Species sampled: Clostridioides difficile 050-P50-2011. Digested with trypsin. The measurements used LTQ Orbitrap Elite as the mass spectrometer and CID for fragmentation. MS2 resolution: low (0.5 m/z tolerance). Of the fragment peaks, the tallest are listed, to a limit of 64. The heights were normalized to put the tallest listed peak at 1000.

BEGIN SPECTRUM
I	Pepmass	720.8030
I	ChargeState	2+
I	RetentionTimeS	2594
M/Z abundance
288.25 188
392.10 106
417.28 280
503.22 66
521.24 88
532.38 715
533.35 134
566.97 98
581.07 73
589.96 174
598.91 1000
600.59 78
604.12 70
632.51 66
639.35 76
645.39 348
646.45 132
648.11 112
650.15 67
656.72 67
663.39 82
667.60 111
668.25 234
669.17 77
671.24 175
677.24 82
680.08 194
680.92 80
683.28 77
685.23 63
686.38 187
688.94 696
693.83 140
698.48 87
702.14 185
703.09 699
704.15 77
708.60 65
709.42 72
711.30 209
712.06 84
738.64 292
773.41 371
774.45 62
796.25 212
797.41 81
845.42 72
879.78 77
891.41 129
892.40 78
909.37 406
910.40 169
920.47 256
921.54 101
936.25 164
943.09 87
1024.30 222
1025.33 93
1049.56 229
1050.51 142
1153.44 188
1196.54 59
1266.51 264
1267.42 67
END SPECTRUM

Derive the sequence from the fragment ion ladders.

Precursor m/z = 720.8030, charge = 2+, neutral mass = 1439.591 Da.

y ions read from the C-terminal end; the starting point is water plus a proton (19.018):
y2 288.25: +269.23 = a gap, perhaps L/I + R
y3 417.28: +129.03 = E
y4 532.38: +115.10 = D
y5 645.39: +113.01 = L/I
y6 773.41: +128.02 = K/Q
y7 920.47: +147.06 = perhaps F, or M(+15.99)
y8 1049.56: +129.09 = E
y9 1196.54: +146.98 = perhaps F, or M(+15.99)
From the end of the y ladder to the whole peptide (MH+): 244.06 = a gap, perhaps D + E, or F + P, or L/I + M, or M(+15.99) + P

b ladder from the N-terminus, baseline proton = 1.007:
b(n) 392.10: +391.09 = a gap that this step does not resolve
b(n) 521.24: +129.14 = E
b(n) 668.25: +147.01 = perhaps F, or M(+15.99)
b(n) 796.25: +128.00 = K/Q
b(n) 909.37: +113.12 = L/I
b(n) 1024.30: +114.93 = D
b(n) 1153.44: +129.14 = E
b(n) 1266.51: +113.07 = L/I
Beyond the last b ion, up to the whole peptide (MH+, less water): 156.08 = R

Putting the steps together: [gap 244.06][gap 146.98]E[gap 147.01](K/Q)LDELR. This is not a full sequence. Any L could be I.

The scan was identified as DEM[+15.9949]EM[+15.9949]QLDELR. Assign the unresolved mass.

DE weighs 244.070, for the gap of 244.06.
M[+15.9949] weighs 147.035, for the gap of 146.98.
M[+15.9949] weighs 147.035, for the gap of 147.01.
Whole peptide: calculated 1439.591 Da, measured 1439.591.

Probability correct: 0.99
Assigned peaks: 288.25 = y(2) | 392.10 = b(3) | 417.28 = y(3) | 503.22 = b(4)-H2O | 521.24 = b(4) | 532.38 = y(4) | 533.35 = y(4) iso1 | 589.96 = y(9)-H2O^2+ | 598.91 = y(9)^2+ | 645.39 = y(5) | 646.45 = y(5) iso1 | 650.15 = b(5)-H2O | 663.39 = y(10)^2+ | 668.25 = b(5) | 669.17 = b(5) iso1 | 773.41 = y(6) | 774.45 = y(6) iso1 | 796.25 = b(6) | 797.41 = b(6) iso1 | 891.41 = b(7)-H2O | 909.37 = b(7) | 910.40 = b(7) iso1 | 920.47 = y(7) | 921.54 = y(7) iso1 | 1024.30 = b(8) | 1025.33 = b(8) iso1 | 1049.56 = y(8) | 1050.51 = y(8) iso1 | 1153.44 = b(9) | 1196.54 = y(9) | 1266.51 = b(10) | 1267.42 = b(10) iso1